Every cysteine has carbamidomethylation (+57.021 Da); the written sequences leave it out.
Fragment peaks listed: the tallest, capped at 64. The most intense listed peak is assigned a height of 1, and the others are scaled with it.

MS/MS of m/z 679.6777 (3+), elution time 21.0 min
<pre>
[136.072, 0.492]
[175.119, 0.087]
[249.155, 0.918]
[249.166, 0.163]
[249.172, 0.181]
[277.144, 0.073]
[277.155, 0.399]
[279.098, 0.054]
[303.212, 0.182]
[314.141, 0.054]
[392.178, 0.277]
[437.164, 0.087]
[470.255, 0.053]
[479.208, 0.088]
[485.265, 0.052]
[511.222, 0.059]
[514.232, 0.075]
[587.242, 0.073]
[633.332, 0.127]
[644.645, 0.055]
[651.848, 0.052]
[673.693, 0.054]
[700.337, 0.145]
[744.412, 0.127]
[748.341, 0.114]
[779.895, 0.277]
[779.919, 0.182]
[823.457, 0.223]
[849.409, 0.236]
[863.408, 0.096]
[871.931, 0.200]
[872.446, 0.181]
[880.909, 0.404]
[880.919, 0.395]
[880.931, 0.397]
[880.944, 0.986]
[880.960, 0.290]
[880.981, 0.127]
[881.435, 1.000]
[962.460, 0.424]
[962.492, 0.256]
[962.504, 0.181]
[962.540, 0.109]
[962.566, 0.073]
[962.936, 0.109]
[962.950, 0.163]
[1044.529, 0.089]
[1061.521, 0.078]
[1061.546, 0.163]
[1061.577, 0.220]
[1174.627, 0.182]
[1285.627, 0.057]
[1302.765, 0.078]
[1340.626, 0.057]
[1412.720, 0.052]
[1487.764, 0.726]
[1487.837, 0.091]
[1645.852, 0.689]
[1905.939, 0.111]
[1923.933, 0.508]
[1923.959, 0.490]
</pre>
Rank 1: IYDSAGQQIVLTDSQDKR
ID confidence: 0.99
Alternatives: none in contention
Modifications: none
Calculated monoisotopic mass: 2036.0174 Da
Matched intensity: 52%
Bond coverage: 13 of 17
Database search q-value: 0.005
Precursor neutral mass: 2036.011 Da
Order not fixed by the main ion series: G6-Q7, T12-D13, S14-D16
Identified fragments:
175.119 y1
303.212 y2
633.332 y5
849.409 y7
962.492 y8
1061.546 y9
1174.627 y10
651.848 y11²⁺
1487.764 y13
779.919 y14²⁺
1645.852 y15
880.944 y16²⁺
1923.933 y17
962.460 y17²⁺
277.155 b2
392.178 b3
479.208 b4
1044.529 y9-NH3
871.931 y16-H2O²⁺
872.446 y16-NH3²⁺
1905.939 y17-H2O
249.155 a2
279.098 int. YD
437.164 int. YDSA

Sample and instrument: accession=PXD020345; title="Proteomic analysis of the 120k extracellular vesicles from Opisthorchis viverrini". Material from Opisthorchis viverrini was analysed. The sample: material: 120k extracellular vesicles from adult worm excretory/secretory products; medium: RPMI 1640 with 1% glucose; fraction: gel slice 4. enzyme=trypsin. Spectra were acquired on TripleTOF 6600.